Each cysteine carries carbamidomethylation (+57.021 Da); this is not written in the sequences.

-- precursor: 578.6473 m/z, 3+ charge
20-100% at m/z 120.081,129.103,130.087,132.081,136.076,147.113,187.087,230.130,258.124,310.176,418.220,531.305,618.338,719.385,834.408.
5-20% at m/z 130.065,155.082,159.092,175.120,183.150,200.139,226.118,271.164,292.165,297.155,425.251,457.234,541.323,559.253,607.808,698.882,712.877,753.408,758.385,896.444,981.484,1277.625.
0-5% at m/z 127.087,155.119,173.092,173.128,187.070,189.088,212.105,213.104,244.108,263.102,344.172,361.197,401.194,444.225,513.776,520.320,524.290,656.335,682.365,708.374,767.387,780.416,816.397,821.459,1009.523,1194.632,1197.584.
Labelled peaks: imm. Y (136.08) | y(1)-H2O (129.10) | y(1) (147.11) | y(1)-NH3 (130.09) | y(2) (310.18) | b(10)++ (607.81) | imm. W (159.09) | b(4) (541.32) | b(12)++ (712.88) | b(4)++ (271.16) | y(2)-H2O (292.17) | b(7)++ (457.23) | b(7)-NH3 (896.44) | y(7) (821.46) | y(6) (708.37) | b(11)++ (656.34) | b(10)-NH3 (1197.58) | b(8)++ (513.78) | b(8)-NH3 (1009.52) | b(6)-NH3 (767.39) | b(4)-NH3 (524.29)
Best hit: RRLDGWELMGPLYK [fairly confident]
Modified residues: none | Mass error: +6.8 ppm | Cleavages seen: 7 of 13 | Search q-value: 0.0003 | Observed mass: 1732.920 Da | Residues the ladder does not order: R1-D4, G5-E7, M9-G10

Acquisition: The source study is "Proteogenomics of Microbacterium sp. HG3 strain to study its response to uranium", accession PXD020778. The sample material stems from Microbacterium sp. Conditions of this sample: strain: HG3. The digestion used trypsin. Data acquired on Q Exactive HF.